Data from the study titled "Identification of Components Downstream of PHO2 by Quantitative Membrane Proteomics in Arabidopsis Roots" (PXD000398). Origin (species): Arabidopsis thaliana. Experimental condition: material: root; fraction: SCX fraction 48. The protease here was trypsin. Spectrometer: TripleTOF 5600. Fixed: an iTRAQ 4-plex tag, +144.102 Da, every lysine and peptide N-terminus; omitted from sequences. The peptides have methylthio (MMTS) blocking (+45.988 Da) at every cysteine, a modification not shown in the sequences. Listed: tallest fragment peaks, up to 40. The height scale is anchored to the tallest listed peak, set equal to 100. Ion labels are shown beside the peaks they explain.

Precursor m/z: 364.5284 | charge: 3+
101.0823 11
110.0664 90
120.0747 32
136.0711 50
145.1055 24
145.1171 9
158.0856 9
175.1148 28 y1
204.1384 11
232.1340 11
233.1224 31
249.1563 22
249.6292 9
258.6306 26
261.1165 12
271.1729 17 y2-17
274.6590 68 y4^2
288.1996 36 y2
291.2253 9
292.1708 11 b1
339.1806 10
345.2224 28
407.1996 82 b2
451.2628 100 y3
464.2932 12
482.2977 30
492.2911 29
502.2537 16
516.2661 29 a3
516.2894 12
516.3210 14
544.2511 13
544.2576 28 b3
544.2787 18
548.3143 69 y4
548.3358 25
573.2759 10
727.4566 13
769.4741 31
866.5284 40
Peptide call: FDHPYLR
Est. probability: 95%
Modified residues: only the fixed ones
Calculated mass: 1090.5682 Da
Error: -4.4 ppm
Matched intensity: 42%
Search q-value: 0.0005
Order taken from the database: none